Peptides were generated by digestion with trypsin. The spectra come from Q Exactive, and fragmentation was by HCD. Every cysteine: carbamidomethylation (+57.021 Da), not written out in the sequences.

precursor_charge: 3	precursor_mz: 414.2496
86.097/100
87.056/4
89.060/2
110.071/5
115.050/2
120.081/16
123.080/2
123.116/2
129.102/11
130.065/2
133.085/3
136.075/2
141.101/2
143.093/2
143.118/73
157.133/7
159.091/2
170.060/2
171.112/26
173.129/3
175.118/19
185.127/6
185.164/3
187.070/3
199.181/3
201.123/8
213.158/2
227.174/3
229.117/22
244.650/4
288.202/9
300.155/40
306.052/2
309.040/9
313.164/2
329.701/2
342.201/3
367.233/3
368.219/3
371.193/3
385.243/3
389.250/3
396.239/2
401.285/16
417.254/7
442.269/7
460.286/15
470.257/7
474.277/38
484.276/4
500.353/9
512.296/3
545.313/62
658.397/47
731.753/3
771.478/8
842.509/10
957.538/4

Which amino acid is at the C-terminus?
Arginine, i.e. R.

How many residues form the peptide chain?
It has 11 residues.

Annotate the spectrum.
{"175.118": "y1 +R", "417.254": "y2 +K[GG]", "474.277": "y3 +G", "545.313": "y4 +A", "658.397": "y5 +L", "329.701": "y5++", "771.478": "y6 +L", "842.509": "y7 +A", "957.538": "y8 +D", "171.112": "b2 +AV", "470.257": "b5 +LDA", "143.118": "a2", "157.133": "internal AL-CO", "185.127": "internal AL", "185.164": "internal VL-CO", "187.070": "internal DA", "199.181": "internal LL-CO", "201.123": "internal LD-CO", "213.158": "internal VL", "227.174": "internal LL", "229.117": "internal LD", "300.155": "internal LDA", "86.097": "imm. L/I"}

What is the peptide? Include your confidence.
AVLDALLAGK[GG]R (near certain, 99%)

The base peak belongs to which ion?
Ion: imm. L/I. m/z: 86.097. Corresponds to the immonium ion of leucine or isoleucine.

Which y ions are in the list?
y1, y2, y3, y4, y5, y6, y7 and y8.

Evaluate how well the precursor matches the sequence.
-2.4 ppm, based on a calculated m/z of 414.2506.

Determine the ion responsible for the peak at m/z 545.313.
The ion observed at m/z 545.313 is y4. It represents the last 4 residues (AGKR), charge 1+.